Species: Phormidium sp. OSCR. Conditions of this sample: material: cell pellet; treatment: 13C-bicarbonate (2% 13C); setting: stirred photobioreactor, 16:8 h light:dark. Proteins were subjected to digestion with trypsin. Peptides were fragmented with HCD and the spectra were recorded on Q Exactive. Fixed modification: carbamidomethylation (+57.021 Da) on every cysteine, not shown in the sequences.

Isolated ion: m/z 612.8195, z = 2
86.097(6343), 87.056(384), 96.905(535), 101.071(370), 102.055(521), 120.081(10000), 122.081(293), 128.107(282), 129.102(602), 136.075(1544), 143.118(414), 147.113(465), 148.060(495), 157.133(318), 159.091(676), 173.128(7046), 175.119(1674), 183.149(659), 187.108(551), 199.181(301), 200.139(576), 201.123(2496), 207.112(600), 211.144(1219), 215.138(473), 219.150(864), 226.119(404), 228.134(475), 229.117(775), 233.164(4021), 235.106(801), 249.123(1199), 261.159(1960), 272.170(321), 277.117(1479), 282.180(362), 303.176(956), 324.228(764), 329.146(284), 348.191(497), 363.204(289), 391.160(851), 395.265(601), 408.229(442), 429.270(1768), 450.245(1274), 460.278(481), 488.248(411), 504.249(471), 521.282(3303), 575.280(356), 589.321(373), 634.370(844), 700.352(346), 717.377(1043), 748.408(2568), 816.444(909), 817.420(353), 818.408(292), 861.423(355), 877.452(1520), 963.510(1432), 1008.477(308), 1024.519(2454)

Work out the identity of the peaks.
- 86.097: Imm-L/I
- 87.056: Imm-N
- 102.055: Imm-E
- 120.081: Imm-F
- 173.128: a2
- 175.119: y1
- 200.139: internal NI-CO
- 201.123: b2
- 228.134: internal NI
- 233.164: internal IF-CO
- 249.123: internal FE-CO
- 261.159: internal IF
- 277.117: internal FE
- 303.176: y3
- 348.191: b3
- 391.160: internal FEN
- 450.245: y4
- 521.282: y5
- 634.370: y6
- 748.408: y7
- 877.452: y8
- 1024.519: y9

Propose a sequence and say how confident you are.
SIFENIAFGAR, very high